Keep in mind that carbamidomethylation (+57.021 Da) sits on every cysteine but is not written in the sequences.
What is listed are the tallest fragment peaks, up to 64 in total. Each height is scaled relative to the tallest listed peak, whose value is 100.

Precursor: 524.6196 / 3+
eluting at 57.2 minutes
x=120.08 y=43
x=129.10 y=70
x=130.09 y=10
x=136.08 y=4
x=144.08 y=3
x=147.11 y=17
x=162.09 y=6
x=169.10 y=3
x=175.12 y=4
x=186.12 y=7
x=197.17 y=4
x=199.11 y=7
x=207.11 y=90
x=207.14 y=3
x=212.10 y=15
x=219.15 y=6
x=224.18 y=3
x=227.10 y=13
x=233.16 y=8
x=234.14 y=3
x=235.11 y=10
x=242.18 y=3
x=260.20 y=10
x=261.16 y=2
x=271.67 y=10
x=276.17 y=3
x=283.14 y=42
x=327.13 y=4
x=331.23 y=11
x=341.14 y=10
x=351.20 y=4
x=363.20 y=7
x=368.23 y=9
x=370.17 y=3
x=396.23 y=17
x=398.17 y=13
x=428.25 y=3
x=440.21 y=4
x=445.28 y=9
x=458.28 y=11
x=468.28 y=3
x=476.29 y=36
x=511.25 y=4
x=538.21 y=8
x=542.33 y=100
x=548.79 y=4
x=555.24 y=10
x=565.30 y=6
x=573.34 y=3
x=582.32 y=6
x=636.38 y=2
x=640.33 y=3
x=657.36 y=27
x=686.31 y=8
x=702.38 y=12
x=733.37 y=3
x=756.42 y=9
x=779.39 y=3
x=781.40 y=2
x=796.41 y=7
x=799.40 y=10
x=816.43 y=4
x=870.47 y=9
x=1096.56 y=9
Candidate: SFKLPENVDPNALK (confidence 0.99)
Mods: none
Molecular formula: C71H114N18O22
Species: Dreissena polymorpha
Observed mass: 1570.837 Da
Ion assignments:
mz,ion
120.08,immonium F
129.10,y1-H2O
130.09,y1-NH3
147.11,y1
199.11,PE-CO internal
207.11,a2
212.10,PN internal
227.10,PE internal
235.11,b2
242.18,y2-H2O
260.20,y2
271.67,y5²⁺
276.17,FK internal
283.14,PNA internal
327.13,DPN internal
331.23,y3
341.14,PEN internal
363.20,b3
396.23,PNAL internal
398.17,DPNA internal
428.25,y4-NH3
440.21,PENV internal
445.28,y4
458.28,b4-H2O
468.28,KLPE internal
476.29,b4
542.33,y5
548.79,y10²⁺
555.24,PENVD internal
573.34,b5
640.33,y6-NH3
657.36,y6
702.38,b6
756.42,y7
799.40,b7-NH3
816.43,b7
870.47,y8
1096.56,y10

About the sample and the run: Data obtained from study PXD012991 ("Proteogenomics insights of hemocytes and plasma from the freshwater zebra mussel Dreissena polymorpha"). Sample: Dreissena polymorpha. Proteins were cut into peptides with trypsin. Instrument | Q Exactive.